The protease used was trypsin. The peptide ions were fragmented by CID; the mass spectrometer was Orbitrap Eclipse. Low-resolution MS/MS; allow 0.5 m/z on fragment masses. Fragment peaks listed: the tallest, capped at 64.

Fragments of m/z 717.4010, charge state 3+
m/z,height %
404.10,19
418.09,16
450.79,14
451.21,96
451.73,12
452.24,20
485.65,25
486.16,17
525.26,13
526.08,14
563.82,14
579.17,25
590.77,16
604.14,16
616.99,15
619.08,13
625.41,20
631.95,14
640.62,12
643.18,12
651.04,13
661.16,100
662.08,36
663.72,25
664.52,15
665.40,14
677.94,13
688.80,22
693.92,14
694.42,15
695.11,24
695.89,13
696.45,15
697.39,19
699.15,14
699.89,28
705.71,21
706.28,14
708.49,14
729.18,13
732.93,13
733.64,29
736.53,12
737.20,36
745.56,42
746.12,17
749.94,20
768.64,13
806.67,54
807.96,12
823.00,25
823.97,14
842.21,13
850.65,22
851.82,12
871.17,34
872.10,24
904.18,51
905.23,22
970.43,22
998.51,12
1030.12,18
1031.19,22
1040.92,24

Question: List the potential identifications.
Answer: (tmtpro)-ISGVPIVNNEEDQK(tmtpro), 99%

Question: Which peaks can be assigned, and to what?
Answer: {"418.09": "b1", "451.21": "y1", "485.65": "b7++", "579.17": "y2", "590.77": "y7++ or b9-H2O++", "643.18": "b4-H2O", "661.16": "b4", "662.08": "b4 isotope", "745.56": "y10++", "871.17": "b6", "872.10": "b6 isotope", "970.43": "b7"}

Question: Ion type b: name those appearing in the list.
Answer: b1, b4, b6 and b7.

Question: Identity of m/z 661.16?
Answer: m/z 661.16 corresponds to b4, i.e. the first 4 residues (ISGV), charge 1+.

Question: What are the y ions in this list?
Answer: y1, y2 and y10.